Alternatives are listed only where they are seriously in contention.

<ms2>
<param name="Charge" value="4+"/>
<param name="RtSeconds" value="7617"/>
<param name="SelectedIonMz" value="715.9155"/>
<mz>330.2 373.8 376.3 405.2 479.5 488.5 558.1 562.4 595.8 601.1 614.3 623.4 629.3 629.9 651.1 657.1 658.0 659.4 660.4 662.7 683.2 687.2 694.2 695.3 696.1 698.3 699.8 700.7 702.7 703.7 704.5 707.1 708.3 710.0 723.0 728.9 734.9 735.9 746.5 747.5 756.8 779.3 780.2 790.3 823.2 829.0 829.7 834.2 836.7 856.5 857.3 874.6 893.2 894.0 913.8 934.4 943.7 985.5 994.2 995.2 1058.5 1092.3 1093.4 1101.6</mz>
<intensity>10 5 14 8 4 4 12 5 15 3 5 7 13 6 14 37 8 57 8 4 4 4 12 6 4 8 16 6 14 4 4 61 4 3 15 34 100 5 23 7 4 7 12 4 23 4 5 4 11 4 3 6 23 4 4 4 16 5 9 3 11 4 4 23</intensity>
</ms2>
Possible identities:
* (tmt)-K(tmt)EQMIDLQNLLTTQSPSVK(tmt): 99%
Modified residues: a TMT 6/10/11-plex tag on the N-terminus, a TMT 6/10/11-plex tag on K1 and a TMT 6/10/11-plex tag on K19
Formula: C117[13C]12H221N28[15N]3O38S
Calculated mass: 2859.6348 Da
Error: -0.7 ppm
Cleavages seen: 10 of 18
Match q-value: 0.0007
Species: Homo sapiens
Measured neutral mass: 2859.633 Da
Peak annotations:
- y1, 376.3
- y3, 562.4
- y4, 659.4
- y4++, 330.2
- y5, 746.5
- y6, 874.6
- y9++, 595.8
- y13++, 829.7
- b8++, 723.0
- b9++, 780.2
- b10++, 836.7
- b11++, 893.2
- b13++, 994.2
- b15++, 1101.6
- y6-H2O, 856.5
- y15++ or b12++, 943.7
- y4 isotope, 660.4
- y5 isotope, 747.5

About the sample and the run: Sample organism: Homo sapiens. Protease used: trypsin. Spectra were acquired by CID fragmentation; the instrument was Orbitrap Fusion Lumos. Expect fragment mass errors of up to 0.5 m/z.